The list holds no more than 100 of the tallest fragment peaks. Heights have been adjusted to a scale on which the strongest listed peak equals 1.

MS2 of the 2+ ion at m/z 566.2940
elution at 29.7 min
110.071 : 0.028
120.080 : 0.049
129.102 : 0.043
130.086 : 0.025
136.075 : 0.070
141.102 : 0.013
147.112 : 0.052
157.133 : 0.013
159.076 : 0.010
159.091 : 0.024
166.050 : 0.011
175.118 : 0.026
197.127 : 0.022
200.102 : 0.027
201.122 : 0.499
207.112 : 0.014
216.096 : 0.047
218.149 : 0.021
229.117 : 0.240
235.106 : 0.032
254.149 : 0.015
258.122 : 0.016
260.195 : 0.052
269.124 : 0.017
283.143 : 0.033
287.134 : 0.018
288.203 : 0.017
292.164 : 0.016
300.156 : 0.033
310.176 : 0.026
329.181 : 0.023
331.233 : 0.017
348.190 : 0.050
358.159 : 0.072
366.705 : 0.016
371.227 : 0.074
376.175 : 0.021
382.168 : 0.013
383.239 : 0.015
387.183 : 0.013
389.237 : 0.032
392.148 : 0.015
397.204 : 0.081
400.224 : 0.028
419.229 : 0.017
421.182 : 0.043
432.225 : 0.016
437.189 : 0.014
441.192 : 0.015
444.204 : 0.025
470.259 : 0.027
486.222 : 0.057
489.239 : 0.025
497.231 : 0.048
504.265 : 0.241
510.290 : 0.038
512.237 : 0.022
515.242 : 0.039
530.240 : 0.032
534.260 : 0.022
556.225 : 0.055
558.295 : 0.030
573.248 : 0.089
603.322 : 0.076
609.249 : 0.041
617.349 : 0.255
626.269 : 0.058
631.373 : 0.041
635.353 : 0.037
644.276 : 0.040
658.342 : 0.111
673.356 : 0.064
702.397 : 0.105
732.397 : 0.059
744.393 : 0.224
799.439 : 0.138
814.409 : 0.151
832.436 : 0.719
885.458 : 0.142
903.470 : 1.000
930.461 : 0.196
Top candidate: DLASQIDEIK
Certainty: 0.99
Other contenders: none in contention
Mods: none; Molecular formula: C48H82N12O19; Calculated mass: 1130.5819 Da; Matched intensity: 59%; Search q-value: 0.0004; Order taken from the database: D1-L2
Fragment ions: y8 (903.470) | y7 (832.436) | a2 (201.122) | y5 (617.349) | y4 (504.265) | b2 (229.117) | y8-H2O (885.458) | y3-H2O (371.227) | internal-IDE (358.159) | y1 (147.112) | y2 (260.195) | b5-H2O (497.231) | internal-SQ (216.096) | y1-H2O (129.102) | b5 (515.242) | b3 (300.156) | y3 (389.237) | internal-SQID (444.204) | y1-NH3 (130.086) | internal-SQI (329.181) | internal-ASQ (287.134) | internal-ASQ-H2O (269.124) | b4 (387.183) | internal-AS (159.076)

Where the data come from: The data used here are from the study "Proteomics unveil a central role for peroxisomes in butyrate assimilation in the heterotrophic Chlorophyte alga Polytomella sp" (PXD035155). Organism(s): Polytomella sp. SAG 198.80. Recorded for this sample: strain: SAG 198.80; material: cells; medium: HAP medium with acetate (1 gC/L); time: exponential growth phase. Enzymatic digestion was performed using trypsin. The instrument was Q Exactive HF.